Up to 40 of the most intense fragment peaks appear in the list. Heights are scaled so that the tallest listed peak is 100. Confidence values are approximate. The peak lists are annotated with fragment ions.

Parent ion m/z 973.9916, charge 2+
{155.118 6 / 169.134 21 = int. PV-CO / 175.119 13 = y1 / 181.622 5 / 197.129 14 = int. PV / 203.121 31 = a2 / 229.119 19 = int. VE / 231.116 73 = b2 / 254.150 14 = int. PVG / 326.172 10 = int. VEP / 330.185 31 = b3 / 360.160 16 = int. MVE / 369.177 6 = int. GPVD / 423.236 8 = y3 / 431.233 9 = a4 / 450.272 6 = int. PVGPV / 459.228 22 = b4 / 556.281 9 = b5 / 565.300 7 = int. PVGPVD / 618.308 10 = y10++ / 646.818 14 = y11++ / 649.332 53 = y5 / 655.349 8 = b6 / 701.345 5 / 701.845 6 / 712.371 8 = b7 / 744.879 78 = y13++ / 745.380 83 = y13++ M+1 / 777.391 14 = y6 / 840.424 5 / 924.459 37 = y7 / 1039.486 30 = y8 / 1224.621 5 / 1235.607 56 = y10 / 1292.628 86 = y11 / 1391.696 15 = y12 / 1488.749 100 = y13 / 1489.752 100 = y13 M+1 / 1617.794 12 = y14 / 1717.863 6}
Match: VMVEPVGPVDFQPETFR
Conf.: firm
Modifications: none
Precursor error: +4.0 ppm
Share of listed intensity explained: 96%
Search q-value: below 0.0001
From protein: Large ribosomal subunit protein mL37 (Mrpl37, A0A3L7I6M7)
Organism: Cricetulus griseus

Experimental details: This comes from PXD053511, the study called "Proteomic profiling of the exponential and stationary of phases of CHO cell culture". The sample is from Cricetulus griseus. Sample conditions: strain: CHO-K1GS (non-antibody producing); material: cell pellet; medium: CD FortiCHO with 4 mM L-glutamine; treatment: cycloheximide before harvest; dose: 100 µg/ml for 5 min; time: 96 h (exponential phase). Enzyme: trypsin. Data were collected with HCD fragmentation on Orbitrap Eclipse.